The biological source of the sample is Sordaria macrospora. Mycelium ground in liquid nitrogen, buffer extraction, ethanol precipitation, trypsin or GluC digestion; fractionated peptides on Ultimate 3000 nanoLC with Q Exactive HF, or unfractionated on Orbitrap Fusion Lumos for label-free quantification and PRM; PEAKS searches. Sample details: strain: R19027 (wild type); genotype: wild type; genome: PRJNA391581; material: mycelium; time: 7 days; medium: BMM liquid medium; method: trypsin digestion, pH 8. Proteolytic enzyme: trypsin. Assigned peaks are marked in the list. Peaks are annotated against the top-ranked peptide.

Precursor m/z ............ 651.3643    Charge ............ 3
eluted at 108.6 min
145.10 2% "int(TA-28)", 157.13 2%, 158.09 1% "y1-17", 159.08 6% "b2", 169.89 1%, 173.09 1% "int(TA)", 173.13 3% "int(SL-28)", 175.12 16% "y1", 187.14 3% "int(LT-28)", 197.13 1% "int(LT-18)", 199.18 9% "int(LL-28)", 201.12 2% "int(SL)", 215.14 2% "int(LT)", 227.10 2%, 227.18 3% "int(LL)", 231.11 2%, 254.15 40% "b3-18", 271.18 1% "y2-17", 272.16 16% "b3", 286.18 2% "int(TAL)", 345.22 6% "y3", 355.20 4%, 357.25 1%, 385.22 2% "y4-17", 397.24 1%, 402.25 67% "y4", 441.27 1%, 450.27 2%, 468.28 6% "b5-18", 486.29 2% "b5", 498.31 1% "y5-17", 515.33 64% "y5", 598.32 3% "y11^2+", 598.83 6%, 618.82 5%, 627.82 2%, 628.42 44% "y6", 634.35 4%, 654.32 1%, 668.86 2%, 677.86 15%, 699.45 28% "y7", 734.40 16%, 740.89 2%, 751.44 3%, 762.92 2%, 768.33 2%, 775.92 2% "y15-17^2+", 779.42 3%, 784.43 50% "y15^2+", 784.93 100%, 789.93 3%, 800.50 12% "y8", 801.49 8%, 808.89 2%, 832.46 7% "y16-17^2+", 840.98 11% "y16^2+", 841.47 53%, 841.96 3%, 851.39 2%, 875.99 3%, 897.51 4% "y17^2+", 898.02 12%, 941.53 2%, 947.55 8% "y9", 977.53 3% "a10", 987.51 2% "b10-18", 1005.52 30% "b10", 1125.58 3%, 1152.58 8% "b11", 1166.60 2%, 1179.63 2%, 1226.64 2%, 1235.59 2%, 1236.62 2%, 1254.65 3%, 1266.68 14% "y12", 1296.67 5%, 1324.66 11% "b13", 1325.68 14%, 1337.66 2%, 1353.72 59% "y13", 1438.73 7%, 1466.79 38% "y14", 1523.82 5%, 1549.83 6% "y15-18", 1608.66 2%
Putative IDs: {"ASLLTLSAPEFTALIGGLR plus a sodium ion in place of a proton (+21.982 Da), site not determined": "probable"}
Protein: Catalase-peroxidase (katG, A0A8S8ZXI8) | Taxon: Sordaria macrospora